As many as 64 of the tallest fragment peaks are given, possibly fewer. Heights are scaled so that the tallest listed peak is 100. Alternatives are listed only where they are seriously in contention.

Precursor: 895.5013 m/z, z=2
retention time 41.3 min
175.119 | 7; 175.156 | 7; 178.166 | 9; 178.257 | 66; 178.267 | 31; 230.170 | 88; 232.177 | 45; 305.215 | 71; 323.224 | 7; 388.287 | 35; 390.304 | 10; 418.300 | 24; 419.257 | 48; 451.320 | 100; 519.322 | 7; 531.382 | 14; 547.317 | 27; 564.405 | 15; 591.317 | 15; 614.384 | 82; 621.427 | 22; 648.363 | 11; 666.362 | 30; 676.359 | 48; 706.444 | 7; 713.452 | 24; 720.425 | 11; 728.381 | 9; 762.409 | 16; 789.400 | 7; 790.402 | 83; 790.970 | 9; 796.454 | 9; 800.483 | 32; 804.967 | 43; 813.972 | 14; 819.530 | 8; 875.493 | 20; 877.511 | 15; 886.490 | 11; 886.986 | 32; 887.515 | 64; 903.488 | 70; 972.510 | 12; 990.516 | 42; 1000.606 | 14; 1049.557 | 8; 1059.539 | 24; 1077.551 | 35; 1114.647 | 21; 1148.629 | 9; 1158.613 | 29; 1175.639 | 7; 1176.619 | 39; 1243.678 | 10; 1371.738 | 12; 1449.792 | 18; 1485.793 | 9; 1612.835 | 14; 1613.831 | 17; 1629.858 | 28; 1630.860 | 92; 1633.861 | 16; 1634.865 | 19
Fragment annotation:
y2 +K[+304.2071]Y	614.384
y3 +V	713.452
y4 +S	800.483
y5 +S	887.515
y6 +I	1000.606
y7 +N	1114.647
y8 +E	1243.678
y9 +Q	1371.738
b1 +[+304.2071]-N	419.257
b2 +Q	547.317
b3 +E	676.359
b4 +N	790.402
b5 +I	903.488
b6 +S	990.516
b7 +S	1077.551
b8 +V	1176.619
b9^2 +K[+304.2071]	804.967
b6-H2O	972.510
b7-H2O	1059.539
b8-H2O	1158.613
b9-NH3^2	796.454
a2	519.322
a3	648.363
a4	762.409
a5	875.493
a7	1049.557
a8	1148.629
precursor-H2O^2	886.490
precursor-NH3^2	886.986
internal SSVK[+304.2071]	706.444
cleaved tag	305.215
Top hit: [+304.2071]-NQENISSVK[+304.2071]Y
Certainty: secure, 99%
Molecular formula: C66[13C]14H130N16[15N]4O25
Precursor mass error: +0.7 ppm
Share of listed intensity explained: 54%
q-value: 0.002
Protein: Nebulette (Nebl, B7ZCI2)
Residues: 741-750
Residues the ladder does not order: none

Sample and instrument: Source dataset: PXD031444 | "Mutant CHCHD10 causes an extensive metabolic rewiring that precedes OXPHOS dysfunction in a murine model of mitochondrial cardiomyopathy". This sample is of Mus musculus origin. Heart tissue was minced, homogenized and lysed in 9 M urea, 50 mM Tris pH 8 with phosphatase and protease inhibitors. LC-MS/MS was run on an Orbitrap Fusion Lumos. Recorded for this sample: material: heart. Protease for the digest: trypsin. The fragmentation method was HCD, and the measurements were made on Orbitrap Fusion Lumos.